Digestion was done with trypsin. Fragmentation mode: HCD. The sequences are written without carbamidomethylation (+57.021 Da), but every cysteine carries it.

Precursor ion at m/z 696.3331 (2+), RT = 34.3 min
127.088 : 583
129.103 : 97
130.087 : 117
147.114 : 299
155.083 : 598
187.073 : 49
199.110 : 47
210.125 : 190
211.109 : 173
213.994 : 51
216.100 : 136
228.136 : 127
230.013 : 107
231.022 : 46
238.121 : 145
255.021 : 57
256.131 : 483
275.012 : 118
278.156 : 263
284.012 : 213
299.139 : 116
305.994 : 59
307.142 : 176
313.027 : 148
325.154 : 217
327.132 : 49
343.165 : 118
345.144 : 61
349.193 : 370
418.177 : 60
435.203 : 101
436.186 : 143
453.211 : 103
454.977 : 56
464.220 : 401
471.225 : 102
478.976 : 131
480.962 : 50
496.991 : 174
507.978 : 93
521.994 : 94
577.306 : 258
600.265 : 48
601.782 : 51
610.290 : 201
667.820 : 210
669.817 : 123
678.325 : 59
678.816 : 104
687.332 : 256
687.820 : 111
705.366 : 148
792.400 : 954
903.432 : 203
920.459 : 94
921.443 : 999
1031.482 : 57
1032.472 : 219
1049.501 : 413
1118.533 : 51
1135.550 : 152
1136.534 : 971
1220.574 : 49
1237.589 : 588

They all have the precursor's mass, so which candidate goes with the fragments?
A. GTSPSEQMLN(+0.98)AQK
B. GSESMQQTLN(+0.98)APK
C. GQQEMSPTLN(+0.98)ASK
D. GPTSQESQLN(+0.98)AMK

D.

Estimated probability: 99%
Labelled peaks: y1 = 147.114, y2 = 278.156, y3 = 349.193, y4 = 464.220, y5 = 577.306, y6 = 705.366, y7 = 792.400, y8 = 921.443, y9 = 1049.501, y10 = 1136.534, y11 = 1237.589, y12^2 = 667.820, b2 = 155.083, b3 = 256.131, b4 = 343.165, b5 = 471.225, b6 = 600.265, y1-18 = 129.103, y1-17 = 130.087, y8-18 = 903.432, y9-18 = 1031.482, y9-17 = 1032.472, y10-18 = 1118.533, y11-18^2 = 610.290, b3-18 = 238.121, b4-18 = 325.154, b5-18 = 453.211, a2 = 127.088, a3 = 228.136, prec-18^2 = 687.332, prec-17^2 = 687.820, N(+0.98)A internal = 187.073, PT internal = 199.110, SQ internal = 216.100, SQE-18 internal = 327.132, SQE internal = 345.144